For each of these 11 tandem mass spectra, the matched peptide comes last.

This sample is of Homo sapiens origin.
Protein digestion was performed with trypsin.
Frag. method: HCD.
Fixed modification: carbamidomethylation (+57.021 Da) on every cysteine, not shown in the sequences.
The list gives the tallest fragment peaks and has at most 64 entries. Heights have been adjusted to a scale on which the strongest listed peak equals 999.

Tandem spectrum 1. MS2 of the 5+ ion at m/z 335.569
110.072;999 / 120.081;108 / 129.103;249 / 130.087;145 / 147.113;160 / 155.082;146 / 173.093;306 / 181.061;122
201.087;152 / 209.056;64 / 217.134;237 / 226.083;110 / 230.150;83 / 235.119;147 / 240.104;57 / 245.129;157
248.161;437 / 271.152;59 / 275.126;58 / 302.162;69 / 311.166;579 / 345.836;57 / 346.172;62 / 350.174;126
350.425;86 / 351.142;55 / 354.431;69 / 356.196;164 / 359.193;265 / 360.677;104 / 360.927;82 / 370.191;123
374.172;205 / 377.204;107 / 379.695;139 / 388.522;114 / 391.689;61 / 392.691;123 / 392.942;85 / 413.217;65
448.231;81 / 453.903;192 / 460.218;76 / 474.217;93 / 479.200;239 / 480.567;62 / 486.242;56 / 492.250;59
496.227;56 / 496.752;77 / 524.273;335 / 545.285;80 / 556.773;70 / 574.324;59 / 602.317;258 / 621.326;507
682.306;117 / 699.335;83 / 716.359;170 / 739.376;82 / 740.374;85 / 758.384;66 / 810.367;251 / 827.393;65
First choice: AENGGRPPHHPFETK
Estimated probability: 99%
Not ruled out: none
Calculated mass: 1672.8070 Da
Backbone bonds with an ion: 10 of 14
Order taken from the database: A1-E2, G4-P7
What each peak is: {"147.113": "y1", "248.161": "y2", "377.204": "y3", "524.273": "y4", "621.326": "y5", "311.166": "y5++", "758.384": "y6", "379.695": "y6++", "448.231": "y7++", "496.752": "y8++", "453.903": "y12+++", "201.087": "b2", "129.103": "y1-H2O", "130.087": "y1-NH3", "230.150": "y2-H2O", "359.193": "y3-H2O", "302.162": "y5-H2O++", "740.374": "y6-H2O", "173.093": "a2", "217.134": "int(PF-CO)", "235.119": "int(PH)", "245.129": "int(PF)", "271.152": "int(GGR)", "275.126": "int(HH)", "374.172": "int(PFE)", "110.072": "Imm-H", "120.081": "Imm-F"}

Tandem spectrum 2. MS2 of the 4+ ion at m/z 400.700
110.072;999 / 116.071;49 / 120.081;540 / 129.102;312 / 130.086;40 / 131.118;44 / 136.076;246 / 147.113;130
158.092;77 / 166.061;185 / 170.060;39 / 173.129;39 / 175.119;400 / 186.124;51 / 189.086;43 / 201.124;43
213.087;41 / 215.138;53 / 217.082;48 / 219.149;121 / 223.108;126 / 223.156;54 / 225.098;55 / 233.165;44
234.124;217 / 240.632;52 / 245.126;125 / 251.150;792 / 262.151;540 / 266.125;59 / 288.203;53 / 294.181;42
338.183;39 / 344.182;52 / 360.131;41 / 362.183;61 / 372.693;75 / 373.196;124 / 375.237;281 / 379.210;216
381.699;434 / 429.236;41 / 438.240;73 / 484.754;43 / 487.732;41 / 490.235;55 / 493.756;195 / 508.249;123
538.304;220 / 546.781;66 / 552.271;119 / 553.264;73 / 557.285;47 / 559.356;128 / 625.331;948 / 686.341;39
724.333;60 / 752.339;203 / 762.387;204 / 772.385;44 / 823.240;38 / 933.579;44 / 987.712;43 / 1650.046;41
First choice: IHQESELHSYLSR picked at isotope +1
Estimated probability: 90%
Not ruled out: none
Calculated mass: 1597.7849 Da
Backbone bonds with an ion: 10 of 12
Order taken from the database: I1-H2, S5-E6
What each peak is: {"175.119": "y1", "262.151": "y2", "375.237": "y3", "538.304": "y4", "625.331": "y5", "762.387": "y6", "381.699": "y6++", "438.240": "y7++", "251.150": "b2", "379.210": "b3", "508.249": "b4", "724.333": "b6", "487.732": "b8++", "158.092": "y1-NH3", "245.126": "y2-NH3", "372.693": "y6-H2O++", "429.236": "y7-H2O++", "493.756": "y8-H2O++", "362.183": "b3-NH3", "490.235": "b4-H2O", "223.156": "a2", "173.129": "int(LS-CO)", "189.086": "int(ES-CO)", "201.124": "int(LS)", "217.082": "int(ES)", "225.098": "int(HS)", "266.125": "int(HQ)", "338.183": "int(LHS)", "110.072": "Imm-H", "136.076": "Imm-Y", "373.196": "y6-H2O++ isotope"}

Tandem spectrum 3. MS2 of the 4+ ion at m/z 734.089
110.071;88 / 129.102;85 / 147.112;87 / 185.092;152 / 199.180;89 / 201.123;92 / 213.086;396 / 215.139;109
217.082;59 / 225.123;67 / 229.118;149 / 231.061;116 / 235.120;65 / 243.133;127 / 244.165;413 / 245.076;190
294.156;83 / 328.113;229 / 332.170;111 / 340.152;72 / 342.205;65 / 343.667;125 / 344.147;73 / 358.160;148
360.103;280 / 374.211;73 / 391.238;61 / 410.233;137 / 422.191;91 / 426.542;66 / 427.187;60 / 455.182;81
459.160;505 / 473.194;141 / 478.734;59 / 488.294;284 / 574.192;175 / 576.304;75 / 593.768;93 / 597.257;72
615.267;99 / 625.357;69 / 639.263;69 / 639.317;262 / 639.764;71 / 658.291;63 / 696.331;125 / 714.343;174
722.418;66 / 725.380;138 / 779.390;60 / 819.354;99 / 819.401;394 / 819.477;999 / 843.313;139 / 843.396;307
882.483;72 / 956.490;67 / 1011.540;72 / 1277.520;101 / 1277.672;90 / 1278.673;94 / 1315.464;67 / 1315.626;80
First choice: VGHM[Oxidation]SSVELDDELLDPDMDPPHPFPK
Estimated probability: 90%
Not ruled out: none
Calculated mass: 2932.3259 Da
Backbone bonds with an ion: 15 of 25
Order taken from the database: V1-H3, M4-S6, L13-D15, P16-D19
What each peak is: {"147.112": "y1", "244.165": "y2", "391.238": "y3", "488.294": "y4", "625.357": "y5", "722.418": "y6", "410.233": "y7++", "639.317": "y11++", "426.542": "y11+++", "294.156": "b3", "615.267": "b6", "714.343": "b7", "422.191": "b8++", "478.734": "b9++", "593.768": "b11++", "658.291": "b12++", "374.211": "y3-NH3", "597.257": "b6-H2O", "696.331": "b7-H2O", "129.102": "a2", "110.071": "Imm-H"}

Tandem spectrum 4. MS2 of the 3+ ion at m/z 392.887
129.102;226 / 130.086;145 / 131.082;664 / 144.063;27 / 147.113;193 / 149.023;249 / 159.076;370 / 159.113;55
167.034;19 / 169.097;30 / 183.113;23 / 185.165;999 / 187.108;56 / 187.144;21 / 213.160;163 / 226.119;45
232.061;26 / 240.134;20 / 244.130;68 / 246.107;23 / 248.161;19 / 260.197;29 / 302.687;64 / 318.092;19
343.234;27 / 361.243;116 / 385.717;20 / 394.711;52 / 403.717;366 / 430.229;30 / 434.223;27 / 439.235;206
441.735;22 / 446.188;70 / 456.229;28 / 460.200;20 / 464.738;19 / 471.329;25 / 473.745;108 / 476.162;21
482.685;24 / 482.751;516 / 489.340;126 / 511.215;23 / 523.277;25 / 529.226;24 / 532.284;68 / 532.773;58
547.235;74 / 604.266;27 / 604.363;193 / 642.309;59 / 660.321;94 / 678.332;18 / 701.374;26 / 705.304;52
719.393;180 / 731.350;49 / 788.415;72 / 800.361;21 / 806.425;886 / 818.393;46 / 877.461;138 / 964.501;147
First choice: LVSASDDKTLK
Estimated probability: 99%
Not ruled out: none
Calculated mass: 1175.6398 Da
Backbone bonds with an ion: 10 of 10
Order taken from the database: none
What each peak is: {"147.113": "y1", "260.197": "y2", "361.243": "y3", "489.340": "y4", "604.363": "y5", "302.687": "y5++", "719.393": "y6", "806.425": "y7", "403.717": "y7++", "877.461": "y8", "439.235": "y8++", "964.501": "y9", "482.751": "y9++", "532.284": "y10++", "213.160": "b2", "129.102": "y1-H2O", "130.086": "y1-NH3", "343.234": "y3-H2O", "471.329": "y4-H2O", "788.415": "y7-H2O", "394.711": "y7-H2O++", "430.229": "y8-H2O++", "473.745": "y9-H2O++", "523.277": "y10-H2O++", "185.165": "a2", "131.082": "int(SA-CO)", "159.076": "int(SA)", "159.113": "int(VS-CO)", "169.097": "int(VS-H2O)", "187.108": "int(VS)", "244.130": "int(DK)", "246.107": "int(SAS)", "318.092": "int(SDD)", "446.188": "int(SDDK)"}

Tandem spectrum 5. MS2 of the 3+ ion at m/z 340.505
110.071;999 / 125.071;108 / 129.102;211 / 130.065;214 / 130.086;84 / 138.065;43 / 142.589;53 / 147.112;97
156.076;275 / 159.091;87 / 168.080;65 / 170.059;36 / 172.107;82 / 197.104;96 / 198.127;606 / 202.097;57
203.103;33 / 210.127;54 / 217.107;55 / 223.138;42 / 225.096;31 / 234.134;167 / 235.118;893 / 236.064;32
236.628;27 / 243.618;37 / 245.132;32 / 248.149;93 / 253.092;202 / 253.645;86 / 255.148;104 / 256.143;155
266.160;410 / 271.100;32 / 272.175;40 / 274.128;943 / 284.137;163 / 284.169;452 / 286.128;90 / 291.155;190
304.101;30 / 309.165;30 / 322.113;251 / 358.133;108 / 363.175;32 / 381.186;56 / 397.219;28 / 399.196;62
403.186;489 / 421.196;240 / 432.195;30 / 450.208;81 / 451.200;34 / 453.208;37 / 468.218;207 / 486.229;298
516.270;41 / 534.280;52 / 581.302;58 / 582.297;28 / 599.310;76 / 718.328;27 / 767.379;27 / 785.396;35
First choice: HPWLSDHK
Estimated probability: 99%
Not ruled out: none
Calculated mass: 1018.4985 Da
Backbone bonds with an ion: 6 of 7
Order taken from the database: H1-P2
What each peak is: {"147.112": "y1", "284.169": "y2", "142.589": "y2++", "399.196": "y3", "486.229": "y4", "243.618": "y4++", "599.310": "y5", "785.396": "y6", "235.118": "b2", "421.196": "b3", "534.280": "b4", "129.102": "y1-H2O", "130.086": "y1-NH3", "266.160": "y2-H2O", "381.186": "y3-H2O", "468.218": "y4-H2O", "581.302": "y5-H2O", "291.155": "y5-H2O++", "767.379": "y6-H2O", "217.107": "b2-H2O", "403.186": "b3-H2O", "202.097": "b3-H2O++", "516.270": "b4-H2O", "718.328": "b6-H2O", "225.096": "int(DH-CO)", "253.092": "int(DH)", "256.143": "int(PW-CO)", "284.137": "int(PW)", "397.219": "int(PWL)", "453.208": "int(LSDH)", "110.071": "Imm-H", "159.091": "Imm-W"}

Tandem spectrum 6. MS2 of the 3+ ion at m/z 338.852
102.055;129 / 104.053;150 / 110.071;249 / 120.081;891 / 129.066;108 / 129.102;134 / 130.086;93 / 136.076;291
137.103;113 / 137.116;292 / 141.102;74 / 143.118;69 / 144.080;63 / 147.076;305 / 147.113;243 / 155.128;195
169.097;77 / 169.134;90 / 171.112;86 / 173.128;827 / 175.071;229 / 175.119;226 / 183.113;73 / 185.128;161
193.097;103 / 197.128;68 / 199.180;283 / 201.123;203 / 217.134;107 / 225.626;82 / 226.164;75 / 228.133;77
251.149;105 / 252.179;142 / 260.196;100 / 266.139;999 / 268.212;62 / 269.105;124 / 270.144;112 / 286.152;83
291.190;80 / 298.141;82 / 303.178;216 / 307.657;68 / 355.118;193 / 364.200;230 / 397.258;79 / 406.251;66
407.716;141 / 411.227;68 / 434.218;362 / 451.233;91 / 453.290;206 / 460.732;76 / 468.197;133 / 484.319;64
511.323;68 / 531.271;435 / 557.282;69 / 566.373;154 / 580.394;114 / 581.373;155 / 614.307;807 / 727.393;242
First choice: LSSLGCHLK
Estimated probability: 99%
Not ruled out: none
Calculated mass: 1013.5328 Da
Backbone bonds with an ion: 8 of 8
Order taken from the database: none
What each peak is: {"147.113": "y1", "260.196": "y2", "397.258": "y3", "557.282": "y4", "614.307": "y5", "307.657": "y5++", "727.393": "y6", "364.200": "y6++", "407.716": "y7++", "451.233": "y8++", "201.123": "b2", "129.102": "y1-H2O", "130.086": "y1-NH3", "183.113": "b2-H2O", "270.144": "b3-H2O", "173.128": "a2", "355.118": "int(GCH)", "110.071": "Imm-H"}

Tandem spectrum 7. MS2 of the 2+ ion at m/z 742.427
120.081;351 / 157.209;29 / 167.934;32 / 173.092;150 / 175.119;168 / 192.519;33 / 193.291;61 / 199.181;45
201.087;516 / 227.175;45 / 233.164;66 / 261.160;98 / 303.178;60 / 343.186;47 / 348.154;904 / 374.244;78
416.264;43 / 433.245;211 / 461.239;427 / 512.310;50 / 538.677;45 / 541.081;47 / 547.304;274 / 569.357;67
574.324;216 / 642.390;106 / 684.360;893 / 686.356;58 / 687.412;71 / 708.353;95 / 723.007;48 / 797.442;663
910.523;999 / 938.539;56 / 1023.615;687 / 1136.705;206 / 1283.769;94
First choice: AEFLILLHMLQR
Estimated probability: 99%
Not ruled out: none
Calculated mass: 1482.8381 Da
Backbone bonds with an ion: 10 of 11
Order taken from the database: A1-E2
What each peak is: {"175.119": "y1", "303.178": "y2", "416.264": "y3", "547.304": "y4", "684.360": "y5", "797.442": "y6", "910.523": "y7", "1023.615": "y8", "512.310": "y8++", "1136.705": "y9", "1283.769": "y10", "642.390": "y10++", "201.087": "b2", "348.154": "b3", "461.239": "b4", "574.324": "b5", "687.412": "b6", "173.092": "a2", "433.245": "a4", "199.181": "int(LI-CO)", "227.175": "int(LI)", "233.164": "int(FL-CO)", "261.160": "int(FL)", "374.244": "int(FLI)", "120.081": "Imm-F"}

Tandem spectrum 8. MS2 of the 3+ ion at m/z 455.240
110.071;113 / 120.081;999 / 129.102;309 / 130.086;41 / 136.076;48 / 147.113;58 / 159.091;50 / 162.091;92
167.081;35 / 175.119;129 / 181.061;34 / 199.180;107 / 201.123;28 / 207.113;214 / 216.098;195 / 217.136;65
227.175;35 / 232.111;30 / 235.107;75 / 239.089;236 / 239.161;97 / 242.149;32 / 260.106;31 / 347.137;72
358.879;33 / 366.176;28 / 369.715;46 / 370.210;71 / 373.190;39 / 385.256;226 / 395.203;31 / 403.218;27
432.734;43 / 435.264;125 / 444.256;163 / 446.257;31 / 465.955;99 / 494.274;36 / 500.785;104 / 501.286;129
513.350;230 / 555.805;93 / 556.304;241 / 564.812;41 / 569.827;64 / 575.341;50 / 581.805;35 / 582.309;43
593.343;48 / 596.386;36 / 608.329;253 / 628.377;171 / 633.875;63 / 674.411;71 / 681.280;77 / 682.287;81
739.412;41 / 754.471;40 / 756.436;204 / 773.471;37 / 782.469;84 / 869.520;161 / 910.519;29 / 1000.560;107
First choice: FSQMLQDKPLR picked at isotope +1
Estimated probability: 85%
Not ruled out: none
Calculated mass: 1361.7126 Da
Backbone bonds with an ion: 9 of 10
Order taken from the database: P9-L10
What each peak is: {"175.119": "y1", "385.256": "y3", "513.350": "y4", "628.377": "y5", "756.436": "y6", "869.520": "y7", "435.264": "y7++", "1000.560": "y8", "500.785": "y8++", "564.812": "y9++", "608.329": "y10++", "235.107": "b2", "739.412": "y6-NH3", "369.715": "y6-H2O++", "370.210": "y6-NH3++", "555.805": "y9-H2O++", "556.304": "y9-NH3++", "207.113": "a2", "216.098": "int(SQ)", "232.111": "int(QM-CO)", "242.149": "int(LQ)", "260.106": "int(QM)", "347.137": "int(SQM)", "373.190": "int(QML)", "120.081": "Imm-F", "501.286": "y8++ isotope"}

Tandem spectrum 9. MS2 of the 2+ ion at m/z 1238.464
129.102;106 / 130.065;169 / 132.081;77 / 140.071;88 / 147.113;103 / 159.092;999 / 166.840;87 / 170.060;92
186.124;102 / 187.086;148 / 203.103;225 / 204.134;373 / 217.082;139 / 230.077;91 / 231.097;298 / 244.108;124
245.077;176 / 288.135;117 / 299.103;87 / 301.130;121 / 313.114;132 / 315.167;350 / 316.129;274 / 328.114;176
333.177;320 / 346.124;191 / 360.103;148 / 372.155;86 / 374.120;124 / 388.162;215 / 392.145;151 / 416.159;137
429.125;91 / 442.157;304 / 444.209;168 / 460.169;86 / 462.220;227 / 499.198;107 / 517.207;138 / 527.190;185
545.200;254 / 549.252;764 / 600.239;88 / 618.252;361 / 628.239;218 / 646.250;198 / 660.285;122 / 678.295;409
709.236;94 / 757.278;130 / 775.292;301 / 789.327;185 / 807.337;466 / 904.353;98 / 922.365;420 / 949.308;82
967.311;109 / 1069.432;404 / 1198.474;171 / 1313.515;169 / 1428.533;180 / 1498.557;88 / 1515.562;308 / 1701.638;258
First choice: TEDGGWEWSDDEFDEESEEGK
Estimated probability: 99%
Not ruled out: none
Calculated mass: 2474.9146 Da
Backbone bonds with an ion: 18 of 20
Order taken from the database: T1-E2
What each peak is: {"147.113": "y1", "204.134": "y2", "333.177": "y3", "462.220": "y4", "549.252": "y5", "678.295": "y6", "807.337": "y7", "922.365": "y8", "1069.432": "y9", "1198.474": "y10", "1313.515": "y11", "1428.533": "y12", "1515.562": "y13", "1701.638": "y14", "231.097": "b2", "346.124": "b3", "460.169": "b5", "646.250": "b6", "775.292": "b7", "129.102": "y1-H2O", "186.124": "y2-H2O", "315.167": "y3-H2O", "444.209": "y4-H2O", "660.285": "y6-H2O", "789.327": "y7-H2O", "904.353": "y8-H2O", "328.114": "b3-H2O", "442.157": "b5-H2O", "628.239": "b6-H2O", "757.278": "b7-H2O", "203.103": "a2", "618.252": "a6", "217.082": "int(ES)", "230.077": "int(DGG)", "244.108": "int(GW)", "245.077": "int(ED)", "288.135": "int(WE-CO)", "301.130": "int(GGW)", "316.129": "int(WE)", "360.103": "int(DDE)", "374.120": "int(DEE)", "392.145": "int(DEF)", "416.159": "int(DGGW)", "159.092": "Imm-W"}

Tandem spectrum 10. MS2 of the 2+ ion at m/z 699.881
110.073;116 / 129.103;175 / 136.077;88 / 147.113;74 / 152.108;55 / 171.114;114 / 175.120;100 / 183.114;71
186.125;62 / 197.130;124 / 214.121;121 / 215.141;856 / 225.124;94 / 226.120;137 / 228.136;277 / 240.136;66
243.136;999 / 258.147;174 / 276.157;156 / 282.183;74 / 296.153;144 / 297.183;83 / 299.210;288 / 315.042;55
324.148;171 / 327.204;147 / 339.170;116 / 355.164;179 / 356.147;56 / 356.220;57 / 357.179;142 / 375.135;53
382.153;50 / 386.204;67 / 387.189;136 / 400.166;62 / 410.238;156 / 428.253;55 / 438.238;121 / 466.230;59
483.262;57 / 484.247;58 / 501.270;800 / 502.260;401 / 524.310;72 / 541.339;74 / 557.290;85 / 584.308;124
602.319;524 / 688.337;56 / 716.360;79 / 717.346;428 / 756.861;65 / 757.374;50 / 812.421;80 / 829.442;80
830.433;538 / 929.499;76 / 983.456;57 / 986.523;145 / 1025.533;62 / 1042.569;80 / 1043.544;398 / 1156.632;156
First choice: LELGGVIN[Deamidated]TPQEK
Estimated probability: 99%
Not ruled out: none
Calculated mass: 1397.7402 Da
Backbone bonds with an ion: 10 of 12
Order taken from the database: L1-E2, P10-Q11
What each peak is: {"147.113": "y1", "276.157": "y2", "501.270": "y4", "602.319": "y5", "717.346": "y6", "830.433": "y7", "929.499": "y8", "986.523": "y9", "1043.544": "y10", "1156.632": "y11", "243.136": "b2", "356.220": "b3", "129.103": "y1-H2O", "258.147": "y2-H2O", "386.204": "y3-H2O", "387.189": "y3-NH3", "483.262": "y4-H2O", "484.247": "y4-NH3", "584.308": "y5-H2O", "812.421": "y7-H2O", "1025.533": "y10-H2O", "225.124": "b2-H2O", "215.141": "a2", "171.114": "int(LG)", "214.121": "int(GGV)", "226.120": "int(PQ)", "228.136": "int(LGG)", "327.204": "int(LGGV)", "355.164": "int(PQE)", "357.179": "int(ELGG)"}

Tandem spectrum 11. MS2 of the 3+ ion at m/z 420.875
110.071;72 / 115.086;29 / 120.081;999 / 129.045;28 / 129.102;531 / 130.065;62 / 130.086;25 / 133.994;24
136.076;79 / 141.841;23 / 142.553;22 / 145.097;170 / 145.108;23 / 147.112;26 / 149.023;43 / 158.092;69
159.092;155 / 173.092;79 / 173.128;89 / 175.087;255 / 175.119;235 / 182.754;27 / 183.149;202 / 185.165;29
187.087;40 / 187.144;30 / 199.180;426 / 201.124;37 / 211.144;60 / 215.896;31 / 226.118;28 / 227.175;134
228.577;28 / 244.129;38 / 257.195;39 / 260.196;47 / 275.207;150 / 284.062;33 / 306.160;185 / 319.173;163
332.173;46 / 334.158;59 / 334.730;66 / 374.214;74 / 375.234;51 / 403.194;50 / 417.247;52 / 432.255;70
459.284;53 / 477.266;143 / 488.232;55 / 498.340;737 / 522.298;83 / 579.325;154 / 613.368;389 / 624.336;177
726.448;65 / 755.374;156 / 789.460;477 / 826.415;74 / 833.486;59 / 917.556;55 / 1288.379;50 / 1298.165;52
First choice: FWTAMFSDKK
Estimated probability: 99%
Not ruled out: none
Calculated mass: 1259.6009 Da
Backbone bonds with an ion: 7 of 9
Order taken from the database: F1-W2, S7-D8
What each peak is: {"147.112": "y1", "275.207": "y2", "477.266": "y4", "624.336": "y5", "755.374": "y6", "826.415": "y7", "334.158": "b2", "129.102": "y1-H2O", "130.086": "y1-NH3", "257.195": "y2-H2O", "488.232": "b4-H2O", "306.160": "a2", "120.081": "Imm-F", "159.092": "Imm-W"}